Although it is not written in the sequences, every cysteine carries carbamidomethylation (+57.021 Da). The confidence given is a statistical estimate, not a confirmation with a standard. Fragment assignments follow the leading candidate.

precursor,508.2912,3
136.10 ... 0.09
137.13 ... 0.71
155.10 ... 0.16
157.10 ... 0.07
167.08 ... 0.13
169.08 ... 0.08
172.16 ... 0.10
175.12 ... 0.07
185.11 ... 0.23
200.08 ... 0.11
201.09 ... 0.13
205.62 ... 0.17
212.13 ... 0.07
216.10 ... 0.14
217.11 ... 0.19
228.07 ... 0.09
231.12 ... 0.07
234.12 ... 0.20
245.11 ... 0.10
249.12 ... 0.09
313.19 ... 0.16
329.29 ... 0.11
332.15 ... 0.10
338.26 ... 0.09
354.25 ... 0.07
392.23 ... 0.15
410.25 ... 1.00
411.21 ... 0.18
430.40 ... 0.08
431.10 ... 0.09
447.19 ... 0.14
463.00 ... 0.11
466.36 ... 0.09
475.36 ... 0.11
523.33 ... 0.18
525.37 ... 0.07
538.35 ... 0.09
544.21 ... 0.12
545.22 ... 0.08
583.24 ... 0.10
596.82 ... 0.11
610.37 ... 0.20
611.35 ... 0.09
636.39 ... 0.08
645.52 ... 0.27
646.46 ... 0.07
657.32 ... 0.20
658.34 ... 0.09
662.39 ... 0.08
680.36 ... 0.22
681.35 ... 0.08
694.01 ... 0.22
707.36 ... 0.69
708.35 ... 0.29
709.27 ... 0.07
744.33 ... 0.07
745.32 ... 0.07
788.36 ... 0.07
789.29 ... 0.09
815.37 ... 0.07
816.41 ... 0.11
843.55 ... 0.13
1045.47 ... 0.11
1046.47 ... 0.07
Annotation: 185.11 y1, 313.19 y3, 410.25 y4, 205.62 y4^2, 523.33 y5, 610.37 y6, 707.36 y7, 354.25 y7^2, 843.55 y8, 1045.47 y10, 645.52 y12^2, 694.01 y13^2, 234.12 b2, 680.36 b6, 816.41 b7, 447.19 b13^3, 167.08 y1-H2O, 392.23 y4-H2O, 636.39 y12-H2O^2, 216.10 b2-H2O, 217.11 b2-NH3, 662.39 b6-H2O, 596.82 y11^2 or b11-H2O^2, 411.21 y4 iso1, 611.35 y6 iso1, 681.35 b6 iso1, 708.35 y7 iso1, 1046.47 y10 iso1
Peptide call: K(+8)PPFSDK(+8)PSIPAGR(+10) (prob. 0.99)
PTMs: a heavy SILAC label on K1, a heavy SILAC label on K7 and a heavy SILAC label on R14 | Error: +0.3 ppm | Matched intensity: 59% | Bonds covered: 10 of 13 | Organism: Homo sapiens

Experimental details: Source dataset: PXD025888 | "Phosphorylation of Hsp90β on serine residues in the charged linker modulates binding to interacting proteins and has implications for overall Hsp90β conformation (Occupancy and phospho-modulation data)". In terms of species, the sample is from Homo sapiens. Analysis was carried out on Orbitrap Fusion. Fragment tolerance: 0.5 m/z.